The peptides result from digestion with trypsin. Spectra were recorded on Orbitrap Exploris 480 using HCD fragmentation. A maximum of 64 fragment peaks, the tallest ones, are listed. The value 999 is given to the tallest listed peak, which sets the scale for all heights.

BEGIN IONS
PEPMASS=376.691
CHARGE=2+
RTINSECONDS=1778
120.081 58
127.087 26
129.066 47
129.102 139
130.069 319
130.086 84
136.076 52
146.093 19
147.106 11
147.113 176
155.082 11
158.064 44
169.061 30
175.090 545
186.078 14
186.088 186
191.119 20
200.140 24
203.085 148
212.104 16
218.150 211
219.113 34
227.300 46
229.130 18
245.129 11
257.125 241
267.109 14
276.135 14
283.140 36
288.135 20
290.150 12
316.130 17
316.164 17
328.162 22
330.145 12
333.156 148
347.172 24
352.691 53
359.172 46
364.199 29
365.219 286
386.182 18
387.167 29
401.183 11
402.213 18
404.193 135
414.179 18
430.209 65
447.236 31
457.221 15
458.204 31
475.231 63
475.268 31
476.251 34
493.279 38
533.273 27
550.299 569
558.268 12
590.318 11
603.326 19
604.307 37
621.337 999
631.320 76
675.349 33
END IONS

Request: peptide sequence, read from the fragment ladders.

Since the precursor at m/z 376.691 has charge 2+, its neutral mass is 751.367 Da.

y ladder, starting at 19.018 for water plus a proton, read from the C-terminus:
y1 147.113: +128.095 = K
y2 218.150: +71.037 = A
y3 365.219: +147.069 = F
y4 493.279: +128.060 = Q
y5 550.299: +57.020 = G
y6 621.337: +71.038 = A
MH+ minus the last y ion: 131.04 = M

The matched peptide reads MAGQFAK and has a calculated mass of 751.369 Da.

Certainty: 99%
Peak identities: 621.337 (y(6)) | 550.299 (y(5)) | 175.090 (a(2)) | 365.219 (y(3)) | 257.125 (int(AGQ)) | 218.150 (y(2)) | 186.088 (int(GQ)) | 147.113 (y(1)) | 333.156 (int(GQF)) | 203.085 (b(2)) | 129.102 (y(1)-H2O) | 404.193 (int(AGQF)) | 130.086 (y(1)-NH3) | 120.081 (imm(F)) | 129.066 (int(AG)) | 493.279 (y(4)) | 604.307 (y(6)-NH3) | 219.113 (int(FA)) | 476.251 (y(4)-NH3) | 475.268 (y(4)-H2O) | 533.273 (y(5)-NH3) | 200.140 (y(2)-H2O) | 347.172 (int(QFA)) | 191.119 (int(FA-CO)) | 276.135 (int(QF))